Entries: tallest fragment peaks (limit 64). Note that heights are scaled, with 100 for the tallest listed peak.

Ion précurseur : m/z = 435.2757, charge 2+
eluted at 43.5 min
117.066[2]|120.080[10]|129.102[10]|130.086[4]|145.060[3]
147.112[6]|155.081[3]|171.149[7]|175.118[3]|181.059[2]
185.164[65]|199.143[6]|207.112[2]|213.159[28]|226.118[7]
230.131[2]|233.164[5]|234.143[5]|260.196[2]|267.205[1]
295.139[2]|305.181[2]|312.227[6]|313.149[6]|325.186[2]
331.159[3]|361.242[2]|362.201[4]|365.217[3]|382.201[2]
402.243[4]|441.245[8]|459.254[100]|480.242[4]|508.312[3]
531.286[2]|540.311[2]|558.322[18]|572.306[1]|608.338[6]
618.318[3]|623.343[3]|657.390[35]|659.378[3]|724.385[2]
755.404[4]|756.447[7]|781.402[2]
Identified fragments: 147.112 -> y1 +K; 234.143 -> y2 +S; 305.181 -> y3 +A; 362.201 -> y4 +G; 459.254 -> y5 +P; 230.131 -> y5^2+; 558.322 -> y6 +V; 657.390 -> y7 +V; 213.159 -> b2 +LV; 312.227 -> b3 +V; 129.102 -> y1-18; 130.086 -> y1-17; 441.245 -> y5-18; 540.311 -> y6-18; 185.164 -> a2; 155.081 -> PG internal; 171.149 -> VV-28 internal; 199.143 -> VV internal; 226.118 -> PGA internal; 313.149 -> PGAS internal; 325.186 -> VPGA internal
Proposed sequence: LVVVPGASK - 99%
Mods: none
Formula: C40H72N10O11
Calculated mass: 868.5382 Da
Precursor mass error: -1.6 ppm
Bonds covered: 7 of 8
Protein: Lipopolysaccharide biosynthesis protein, putative (VC_0225, Q9KVC1)
Residues: 182-190

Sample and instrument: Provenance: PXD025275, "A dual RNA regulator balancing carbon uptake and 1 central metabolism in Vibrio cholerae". Sample organism: Vibrio cholerae O1 biovar El Tor str. N16961. Conditions of this sample: material: cell lysate immunoprecipitate; genotype: wild type with SPA-tagged vcdP over-expression plasmid; treatment: anti-FLAG pull-down; medium: LB; time: mid-log phase. The peptides come from proteins digested with trypsin. The instrument in this experiment was Q Exactive Plus; ions were fragmented by HCD.